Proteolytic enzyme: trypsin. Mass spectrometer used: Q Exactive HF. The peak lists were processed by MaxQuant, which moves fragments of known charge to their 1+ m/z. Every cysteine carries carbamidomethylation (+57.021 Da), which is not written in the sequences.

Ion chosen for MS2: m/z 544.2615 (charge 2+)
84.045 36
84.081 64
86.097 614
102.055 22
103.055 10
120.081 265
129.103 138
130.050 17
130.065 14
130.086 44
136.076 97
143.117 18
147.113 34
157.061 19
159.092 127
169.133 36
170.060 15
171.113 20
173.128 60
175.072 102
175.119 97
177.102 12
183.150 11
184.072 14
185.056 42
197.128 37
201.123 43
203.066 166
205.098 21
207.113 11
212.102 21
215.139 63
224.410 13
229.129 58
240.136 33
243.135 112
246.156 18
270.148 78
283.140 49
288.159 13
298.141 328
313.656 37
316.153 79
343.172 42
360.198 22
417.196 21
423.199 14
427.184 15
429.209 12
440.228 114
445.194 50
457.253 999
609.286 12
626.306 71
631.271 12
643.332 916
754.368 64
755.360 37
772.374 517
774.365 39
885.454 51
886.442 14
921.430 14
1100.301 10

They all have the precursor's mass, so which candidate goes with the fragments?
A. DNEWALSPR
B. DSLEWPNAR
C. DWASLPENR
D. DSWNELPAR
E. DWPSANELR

(B)

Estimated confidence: very high
Fragment annotation:
175.119 y1
246.156 y2
360.198 y3
457.253 y4
229.129 y4++
643.332 y5
772.374 y6
885.454 y7
203.066 b2
316.153 b3
445.194 b4
631.271 b5
343.172 y3-NH3
440.228 y4-NH3
626.306 y5-NH3
313.656 y5-NH3++
754.368 y6-H2O
185.056 b2-H2O
298.141 b3-H2O
427.184 b4-H2O
175.072 a2
288.159 a3
417.196 a4
173.128 internal SL-CO
201.123 internal SL
212.102 internal PN
215.139 internal LE-CO
243.135 internal LE
283.140 internal PNA
84.045 Imm-E-H2O
86.097 Imm-L/I
102.055 Imm-E
159.092 Imm-W